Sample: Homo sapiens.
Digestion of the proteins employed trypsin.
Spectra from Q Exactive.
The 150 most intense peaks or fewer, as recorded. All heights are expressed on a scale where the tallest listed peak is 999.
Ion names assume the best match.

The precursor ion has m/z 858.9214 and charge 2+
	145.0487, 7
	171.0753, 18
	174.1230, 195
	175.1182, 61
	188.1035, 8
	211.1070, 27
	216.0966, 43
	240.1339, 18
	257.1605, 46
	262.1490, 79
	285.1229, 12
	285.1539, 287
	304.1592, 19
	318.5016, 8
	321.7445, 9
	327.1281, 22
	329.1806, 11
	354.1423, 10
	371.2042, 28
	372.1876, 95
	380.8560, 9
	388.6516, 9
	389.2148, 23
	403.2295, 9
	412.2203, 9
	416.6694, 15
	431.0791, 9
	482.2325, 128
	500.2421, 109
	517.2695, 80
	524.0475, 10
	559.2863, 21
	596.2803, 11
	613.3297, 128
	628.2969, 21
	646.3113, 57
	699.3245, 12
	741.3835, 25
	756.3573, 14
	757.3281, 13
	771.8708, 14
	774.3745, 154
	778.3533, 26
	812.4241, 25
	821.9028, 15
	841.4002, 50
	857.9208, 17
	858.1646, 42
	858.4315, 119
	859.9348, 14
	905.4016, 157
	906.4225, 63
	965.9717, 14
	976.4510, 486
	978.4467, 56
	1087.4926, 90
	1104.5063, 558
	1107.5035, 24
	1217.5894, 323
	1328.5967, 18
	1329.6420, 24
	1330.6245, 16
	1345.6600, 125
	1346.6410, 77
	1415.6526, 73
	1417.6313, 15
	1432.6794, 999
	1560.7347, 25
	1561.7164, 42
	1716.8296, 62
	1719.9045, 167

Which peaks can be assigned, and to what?
175.1182: y1 +R
304.1592: y2 +E
403.2295: y3 +V
517.2695: y4 +N
646.3113: y5 +E
774.3745: y6 +Q
905.4016: y7 +M
976.4510: y8 +A
1104.5063: y9 +Q
1217.5894: y10 +L
1345.6600: y11 +Q
1432.6794: y12 +S
1560.7347: y13 +Q
285.1539: b2 +(cam)-VQ
372.1876: b3 +S
500.2421: b4 +Q
613.3297: b5 +L
741.3835: b6 +Q
812.4241: b7 +A
628.2969: y5-H2O
756.3573: y6-H2O
1087.4926: y9-NH3
1415.6526: y12-NH3
771.8708: y13-H2O++
482.2325: b4-H2O
257.1605: a2
1716.8296: precursor
188.1035: internal QS-CO
216.0966: internal QS
329.1806: internal SQL

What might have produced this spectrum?
  (cam)-VQSQLQAMQENVER - 85%

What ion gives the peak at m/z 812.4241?
The signal at m/z 812.4241 is annotated b7: the first 7 residues (VQSQLQA), charge 1+.

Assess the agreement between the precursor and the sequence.
Calculated m/z: 858.9203; error: +1.3 ppm.

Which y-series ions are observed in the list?
y1, y2, y3, y4, y5, y6, y7, y8, y9, y10, y11, y12 and y13.

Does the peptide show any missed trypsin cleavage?
No.